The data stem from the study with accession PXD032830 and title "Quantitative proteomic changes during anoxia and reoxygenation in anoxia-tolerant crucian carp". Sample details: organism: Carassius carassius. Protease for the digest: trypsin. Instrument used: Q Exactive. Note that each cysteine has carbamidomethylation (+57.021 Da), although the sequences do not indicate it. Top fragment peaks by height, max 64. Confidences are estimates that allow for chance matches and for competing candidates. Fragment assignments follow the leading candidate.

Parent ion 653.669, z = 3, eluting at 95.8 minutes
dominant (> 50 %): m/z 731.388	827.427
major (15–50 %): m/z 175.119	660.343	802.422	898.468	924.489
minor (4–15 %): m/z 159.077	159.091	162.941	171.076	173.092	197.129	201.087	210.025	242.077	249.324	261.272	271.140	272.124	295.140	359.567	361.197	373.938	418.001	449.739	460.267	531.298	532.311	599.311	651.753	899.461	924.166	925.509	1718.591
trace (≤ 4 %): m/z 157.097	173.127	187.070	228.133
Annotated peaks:
159.077 → int. AS
159.091 → Imm-W
173.092 → int. TA
175.119 → y1
187.070 → int. DA
201.087 → int. AE
272.124 → int. AAE
361.197 → y2
449.739 → b8^2
460.267 → y3
531.298 → y4
599.311 → b5
660.343 → y5
731.388 → y6
802.422 → y7
827.427 → b7
898.468 → b8
Candidate peptides:
* ARLEELDAASTAAEAVWR (prob. 0.99)
Modifications: none
Elemental formula: C84H135N25O29
Calculated monoisotopic mass: 1957.9858 Da
Intensity explained: 70%
Cleavages seen: 10 of 17
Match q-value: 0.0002
Order taken from the database: A1-E5, L6-D7, A9-T11